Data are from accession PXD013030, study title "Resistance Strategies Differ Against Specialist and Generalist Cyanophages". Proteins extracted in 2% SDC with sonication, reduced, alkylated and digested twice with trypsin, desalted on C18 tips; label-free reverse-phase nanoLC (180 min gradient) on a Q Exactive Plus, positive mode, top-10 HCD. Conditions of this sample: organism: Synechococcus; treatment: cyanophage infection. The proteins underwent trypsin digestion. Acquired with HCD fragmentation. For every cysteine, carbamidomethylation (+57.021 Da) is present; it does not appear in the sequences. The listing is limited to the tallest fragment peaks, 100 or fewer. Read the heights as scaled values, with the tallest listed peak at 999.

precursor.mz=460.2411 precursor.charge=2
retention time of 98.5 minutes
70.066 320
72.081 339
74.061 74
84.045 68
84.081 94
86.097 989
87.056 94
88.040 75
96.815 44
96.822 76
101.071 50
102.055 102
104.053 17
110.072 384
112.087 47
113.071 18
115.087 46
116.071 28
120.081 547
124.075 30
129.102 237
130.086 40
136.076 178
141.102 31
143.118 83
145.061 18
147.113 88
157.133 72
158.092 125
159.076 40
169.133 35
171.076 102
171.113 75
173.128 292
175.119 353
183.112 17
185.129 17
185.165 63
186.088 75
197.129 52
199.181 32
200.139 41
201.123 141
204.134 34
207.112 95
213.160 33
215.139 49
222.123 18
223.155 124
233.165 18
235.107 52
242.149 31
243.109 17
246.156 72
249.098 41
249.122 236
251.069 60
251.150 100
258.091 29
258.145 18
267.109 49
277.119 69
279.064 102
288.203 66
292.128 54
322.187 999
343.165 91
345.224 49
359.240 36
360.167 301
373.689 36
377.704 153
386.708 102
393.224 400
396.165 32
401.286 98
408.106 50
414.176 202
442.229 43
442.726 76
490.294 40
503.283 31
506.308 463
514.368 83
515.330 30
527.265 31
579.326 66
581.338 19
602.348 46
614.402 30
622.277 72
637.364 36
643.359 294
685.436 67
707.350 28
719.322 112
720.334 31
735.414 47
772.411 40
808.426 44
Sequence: FEHIFAR - confident
Share of listed intensity explained: 51%
Peptide ends: one end was not made by the enzyme
Fragment ions: y1 = 175.119; y2 = 246.156; y3 = 393.224; y4 = 506.308; y5++ = 322.187; y6 = 772.411; y6++ = 386.708; b2 = 277.119; b3 = 414.176; b4 = 527.265; y1-NH3 = 158.092; y6-H2O++ = 377.704; b3-H2O = 396.165; a2 = 249.122; internal HI-CO = 223.155; internal EH-H2O = 249.098; internal HI = 251.150; internal EH = 267.109; immonium E-H2O = 84.045; immonium L/I = 86.097; immonium E = 102.055; immonium H = 110.072; immonium R-NH3 = 112.087; immonium F = 120.081